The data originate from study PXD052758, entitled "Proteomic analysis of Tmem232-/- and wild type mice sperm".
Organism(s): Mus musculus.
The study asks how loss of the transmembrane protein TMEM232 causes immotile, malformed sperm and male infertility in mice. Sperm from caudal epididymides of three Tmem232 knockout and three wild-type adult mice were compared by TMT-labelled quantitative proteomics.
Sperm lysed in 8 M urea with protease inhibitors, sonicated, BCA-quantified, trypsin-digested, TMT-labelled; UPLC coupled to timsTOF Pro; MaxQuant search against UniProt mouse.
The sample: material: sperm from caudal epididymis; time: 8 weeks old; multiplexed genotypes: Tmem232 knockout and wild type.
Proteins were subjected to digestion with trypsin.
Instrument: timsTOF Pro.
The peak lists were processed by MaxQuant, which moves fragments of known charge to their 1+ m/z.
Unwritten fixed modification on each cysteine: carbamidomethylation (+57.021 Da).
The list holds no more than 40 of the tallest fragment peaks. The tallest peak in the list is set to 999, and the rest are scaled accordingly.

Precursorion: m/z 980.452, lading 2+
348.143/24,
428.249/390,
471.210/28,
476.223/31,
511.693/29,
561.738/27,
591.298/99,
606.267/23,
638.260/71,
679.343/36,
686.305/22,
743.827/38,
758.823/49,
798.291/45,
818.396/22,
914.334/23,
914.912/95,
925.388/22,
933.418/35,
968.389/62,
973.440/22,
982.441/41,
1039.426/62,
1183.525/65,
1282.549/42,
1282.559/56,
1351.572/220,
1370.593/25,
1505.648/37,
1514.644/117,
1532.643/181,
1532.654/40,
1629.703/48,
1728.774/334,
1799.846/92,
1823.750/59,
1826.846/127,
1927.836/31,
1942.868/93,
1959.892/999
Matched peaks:
  428.249 y4
  561.738 b10-H2O^2+
  606.267 b11^2+
  638.260 b5
  798.291 b6
  968.389 b8
  1039.426 b9
  1282.559 b12
  1351.572 b13-H2O
  1514.644 b14-H2O
  1532.654 b14
  1629.703 b15
  1728.774 b16
  1826.846 y17-H2O
  1959.892 precursor
Putative peptide: DRDNHCGLATAASYPVVN (0.99)
Mods: only the fixed ones
Matched intensity: 68%
Source protein: Procathepsin L (Ctsl, P06797)
Organism: Mus musculus